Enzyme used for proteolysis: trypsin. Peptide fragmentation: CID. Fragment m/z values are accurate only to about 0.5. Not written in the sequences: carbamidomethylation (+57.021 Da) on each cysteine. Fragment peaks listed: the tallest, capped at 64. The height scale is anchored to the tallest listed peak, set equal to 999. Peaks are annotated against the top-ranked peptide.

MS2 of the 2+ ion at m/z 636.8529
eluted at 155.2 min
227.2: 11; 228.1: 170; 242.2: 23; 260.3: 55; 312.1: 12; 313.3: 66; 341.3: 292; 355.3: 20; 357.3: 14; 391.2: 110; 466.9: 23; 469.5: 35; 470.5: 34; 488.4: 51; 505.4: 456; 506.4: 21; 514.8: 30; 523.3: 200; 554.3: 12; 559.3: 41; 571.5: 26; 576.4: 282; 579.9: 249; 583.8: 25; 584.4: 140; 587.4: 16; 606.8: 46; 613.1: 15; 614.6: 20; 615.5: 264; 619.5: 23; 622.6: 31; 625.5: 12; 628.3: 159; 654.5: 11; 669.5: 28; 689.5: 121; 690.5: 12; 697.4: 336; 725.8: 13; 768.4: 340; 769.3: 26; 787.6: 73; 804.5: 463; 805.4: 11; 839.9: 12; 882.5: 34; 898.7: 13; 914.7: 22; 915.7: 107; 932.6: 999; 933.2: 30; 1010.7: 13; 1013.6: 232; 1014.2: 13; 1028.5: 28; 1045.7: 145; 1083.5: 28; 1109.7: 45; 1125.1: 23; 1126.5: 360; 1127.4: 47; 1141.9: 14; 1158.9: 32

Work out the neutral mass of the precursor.
(m/z − 1.00728) × 2 = 1271.691 Da.

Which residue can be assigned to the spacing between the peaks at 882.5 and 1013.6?
The peaks are 131.1 apart, matching methionine (M) with residue mass 131.0.

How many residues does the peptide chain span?
Peptide length = 11 residues.

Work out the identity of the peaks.
228.1 [b2], 242.2 [y2-H2O], 260.3 [y2], 313.3 [a3], 341.3 [b3], 391.2 [y3], 466.9 [y8++], 469.5 [b4], 488.4 [y4-NH3], 505.4 [y4], 506.4 [y4 M+1], 523.3 [y9++], 559.3 [y5-NH3], 576.4 [y5], 579.9 [y10++], 584.4 [b5], 669.5 [a6], 689.5 [y6], 690.5 [y6 M+1], 697.4 [b6], 768.4 [b7], 769.3 [b7 M+1], 787.6 [y7-NH3], 804.5 [y7], 805.4 [y7 M+1], 882.5 [b8], 914.7 [y8-H2O], 932.6 [y8], 1013.6 [b9], 1045.7 [y9], 1109.7 [b10-NH3], 1126.5 [b10], 1127.4 [b10 M+1]

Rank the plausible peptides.
[Carbamyl]-ALIQDIANMLK
Estimated confidence: probable

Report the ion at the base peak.
Identity of m/z 932.6: y8 - the last 8 residues (QDIANMLK), charge 1+.